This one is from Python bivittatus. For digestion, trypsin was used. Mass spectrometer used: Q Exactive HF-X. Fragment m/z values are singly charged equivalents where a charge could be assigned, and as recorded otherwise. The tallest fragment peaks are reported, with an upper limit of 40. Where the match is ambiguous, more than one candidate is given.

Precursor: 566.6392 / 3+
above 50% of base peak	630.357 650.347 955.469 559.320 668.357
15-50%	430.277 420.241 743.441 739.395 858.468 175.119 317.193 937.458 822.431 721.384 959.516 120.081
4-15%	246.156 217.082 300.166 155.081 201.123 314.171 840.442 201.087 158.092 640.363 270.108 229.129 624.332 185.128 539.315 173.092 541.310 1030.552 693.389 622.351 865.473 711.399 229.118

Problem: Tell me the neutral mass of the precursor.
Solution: 1696.896 Da. Working: subtract the proton mass 1.00728 from the m/z, then multiply by 3.

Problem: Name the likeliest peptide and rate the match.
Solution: [TMTpro]-DFTATDLAEIAAR
Confidence in the match: 0.99
Next best: none

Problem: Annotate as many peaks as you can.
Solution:
- 175.119: y1+ +R
- 246.156: y2+ +A
- 317.193: y3+ +A
- 430.277: y4+ +I
- 559.320: y5+ +E
- 630.357: y6+ +A
- 743.441: y7+ +L
- 858.468: y8+ +D
- 959.516: y9+ +T
- 1030.552: y10+ +A
- 420.241: b1+ +[TMTpro]-D
- 668.357: b3+ +FT
- 739.395: b4+ +A
- 840.442: b5+ +T
- 955.469: b6+ +D
- 158.092: y1-NH3+
- 229.129: y2-NH3+
- 300.166: y3-NH3+
- 541.310: y5-H2O+
- 650.347: b3-H2O+
- 721.384: b4-H2O+
- 822.431: b5-H2O+
- 937.458: b6-H2O+
- 539.315: a2+
- 640.363: a3+
- 711.399: a4+
- 155.081: internal TA-H2O
- 173.092: internal TA
- 185.128: internal LA
- 201.087: internal AE
- 201.123: internal DL-CO
- 217.082: internal TD
- 229.118: internal DL
- 314.171: internal LAE
- 120.081: imm F

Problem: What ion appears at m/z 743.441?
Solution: The peak at m/z 743.441 comes from y7+, that is, the last 7 residues (LAEIAAR), charge 1+.

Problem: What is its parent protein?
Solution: 3-ketoacyl-CoA thiolase, mitochondrial (ACAA2, A0A9F2QY39), residues 26 to 38.